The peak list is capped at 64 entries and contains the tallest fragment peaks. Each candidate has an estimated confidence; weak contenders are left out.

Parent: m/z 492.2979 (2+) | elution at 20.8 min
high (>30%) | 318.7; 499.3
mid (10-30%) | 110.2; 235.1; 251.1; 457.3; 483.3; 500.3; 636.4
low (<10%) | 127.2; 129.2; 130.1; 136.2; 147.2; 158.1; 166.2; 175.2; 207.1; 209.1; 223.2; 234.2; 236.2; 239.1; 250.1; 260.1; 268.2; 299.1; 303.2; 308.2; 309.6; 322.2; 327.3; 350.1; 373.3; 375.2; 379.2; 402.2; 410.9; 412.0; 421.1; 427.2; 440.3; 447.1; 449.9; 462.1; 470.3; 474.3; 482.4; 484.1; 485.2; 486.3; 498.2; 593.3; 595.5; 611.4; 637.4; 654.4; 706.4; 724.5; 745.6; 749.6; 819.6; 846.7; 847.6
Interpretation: HTASTIILK
Certainty: near certain
Modified residues: none
Molecular formula: C44H78N12O13
Monoisotopic mass: 982.5811 Da
Precursor error: +0.1 ppm
Share of listed intensity explained: 25%
Cleavages seen: 6 of 8
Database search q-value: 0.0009
Measured neutral mass: 982.581 Da
Order taken from the database: A3-T5
Labelled peaks: y1 147.2; y2 260.1; y3 373.3; y7 745.6; y8 846.7; b2 239.1; b5 498.2; b6 611.4; b7 724.5; y1-H2O 129.2; b4-H2O 379.2; b6-H2O 593.3; b7-H2O 706.4; b8-H2O 819.6; a5 470.3; prec-H2O^2 483.3; y8+i 847.6

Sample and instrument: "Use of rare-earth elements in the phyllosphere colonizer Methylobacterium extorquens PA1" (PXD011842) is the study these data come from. The biological material was derived from Methylorubrum extorquens PA1. Recorded for this sample: strain: PA1; material: bacterial cells; setting: in planta (Arabidopsis thaliana phyllosphere). The digestion used trypsin. These are HCD spectra acquired on Orbitrap Fusion. Fragments were measured at unit resolution, so match them within 0.5 m/z.